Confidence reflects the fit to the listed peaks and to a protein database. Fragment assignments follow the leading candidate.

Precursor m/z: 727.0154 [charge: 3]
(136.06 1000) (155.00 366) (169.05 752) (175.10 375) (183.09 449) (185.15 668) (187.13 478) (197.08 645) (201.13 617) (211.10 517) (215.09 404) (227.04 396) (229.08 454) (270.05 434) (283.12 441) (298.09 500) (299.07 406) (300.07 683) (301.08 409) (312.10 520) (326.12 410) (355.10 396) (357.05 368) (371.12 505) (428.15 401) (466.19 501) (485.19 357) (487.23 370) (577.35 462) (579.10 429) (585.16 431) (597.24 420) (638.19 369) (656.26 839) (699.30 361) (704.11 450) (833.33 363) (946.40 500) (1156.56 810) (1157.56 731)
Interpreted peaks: 175.10 -> y1, 699.30 -> y7, 485.19 -> y9²⁺, 656.26 -> y11²⁺
Possible peptides:
1. [+42.0106]-MAAWCS[+79.9663]PRWLRVAVGTPR 65%
2. something unlisted 35%

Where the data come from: Biological source: Mus musculus. Instrument | Orbitrap Fusion Lumos. Expect fragment mass errors of up to 0.5 m/z.